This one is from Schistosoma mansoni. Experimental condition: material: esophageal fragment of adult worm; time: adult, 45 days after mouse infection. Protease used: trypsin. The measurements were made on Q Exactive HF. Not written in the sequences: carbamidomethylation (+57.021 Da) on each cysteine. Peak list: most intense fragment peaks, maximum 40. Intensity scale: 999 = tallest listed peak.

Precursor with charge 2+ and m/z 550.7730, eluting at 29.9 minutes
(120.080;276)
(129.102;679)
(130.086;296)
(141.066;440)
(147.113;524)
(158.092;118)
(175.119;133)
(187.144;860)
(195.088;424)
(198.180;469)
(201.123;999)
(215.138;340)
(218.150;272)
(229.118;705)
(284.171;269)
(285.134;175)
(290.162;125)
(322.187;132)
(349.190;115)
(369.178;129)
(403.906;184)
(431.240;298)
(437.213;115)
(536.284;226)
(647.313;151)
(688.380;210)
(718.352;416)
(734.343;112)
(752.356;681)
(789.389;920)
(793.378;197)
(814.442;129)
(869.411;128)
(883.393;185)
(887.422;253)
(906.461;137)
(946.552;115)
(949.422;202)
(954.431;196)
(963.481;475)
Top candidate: HGLEVSEMAK, very high, 99%
Modifications: none; Chemical formula: C46H77N13O16S; Explained intensity: 52%; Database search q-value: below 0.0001; Neutral mass: 1099.531 Da; Order not shown by the fragments: S6-E7
Fragment matches:
- y2-17, 201.123
- internal EV, 229.118
- b7, 752.356
- y1-18, 129.102
- y1, 147.113
- y9, 963.481
- b2, 195.088
- y1-17, 130.086
- y2, 218.150
- b5, 536.284
- y7, 793.378
- b9, 954.431
- b8, 883.393
- y6-17, 647.313
- y8, 906.461
- b3-18, 290.162
- y3, 349.190
- b4, 437.213
- b7-18, 734.343